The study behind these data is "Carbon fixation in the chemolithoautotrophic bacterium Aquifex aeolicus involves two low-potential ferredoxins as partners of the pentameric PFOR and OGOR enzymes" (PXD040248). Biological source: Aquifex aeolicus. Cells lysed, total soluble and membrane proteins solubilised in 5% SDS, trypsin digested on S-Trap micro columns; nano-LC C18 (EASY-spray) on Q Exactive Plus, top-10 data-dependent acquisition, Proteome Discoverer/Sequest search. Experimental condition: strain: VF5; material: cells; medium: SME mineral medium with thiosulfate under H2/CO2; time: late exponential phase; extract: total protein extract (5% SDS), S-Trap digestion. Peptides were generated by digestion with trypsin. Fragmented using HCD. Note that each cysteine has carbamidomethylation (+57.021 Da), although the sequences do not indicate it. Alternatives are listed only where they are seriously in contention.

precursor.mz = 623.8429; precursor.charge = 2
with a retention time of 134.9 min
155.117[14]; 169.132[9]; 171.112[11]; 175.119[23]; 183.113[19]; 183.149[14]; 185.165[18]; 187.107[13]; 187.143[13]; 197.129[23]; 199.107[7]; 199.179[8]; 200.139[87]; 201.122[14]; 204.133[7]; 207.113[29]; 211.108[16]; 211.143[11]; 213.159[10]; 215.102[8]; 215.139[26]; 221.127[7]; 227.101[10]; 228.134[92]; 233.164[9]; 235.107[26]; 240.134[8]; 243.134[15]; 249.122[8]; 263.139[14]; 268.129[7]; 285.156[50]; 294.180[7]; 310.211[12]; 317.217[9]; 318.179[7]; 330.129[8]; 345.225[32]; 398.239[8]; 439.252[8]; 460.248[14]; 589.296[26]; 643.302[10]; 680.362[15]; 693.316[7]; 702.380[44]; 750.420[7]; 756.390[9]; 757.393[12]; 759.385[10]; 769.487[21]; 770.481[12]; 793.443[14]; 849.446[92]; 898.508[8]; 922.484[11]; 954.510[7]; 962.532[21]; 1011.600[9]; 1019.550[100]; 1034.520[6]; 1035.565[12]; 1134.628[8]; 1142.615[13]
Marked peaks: 175.119 = y1, 345.225 = y3, 460.248 = y4, 589.296 = y5, 702.380 = y6, 849.446 = y7, 962.532 = y8, 1019.550 = y9, 228.134 = b2, 285.156 = b3, 398.239 = b4, 211.108 = b2-NH3, 268.129 = b3-NH3, 200.139 = a2, 171.112 = internal LG, 215.139 = internal IE-CO, 243.134 = internal IE, 318.179 = internal GLF
Match: NLGLFIEDLGR
Assignment confidence: 0.99
Chemical formula: C56H91N15O17 | Calculated monoisotopic mass: 1245.6717 Da | Precursor mass error: -0.4 ppm | Share of listed intensity explained: 56% | Bond coverage: 8 of 10 | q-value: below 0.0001 | Order taken from the database: N1-L2, L9-G10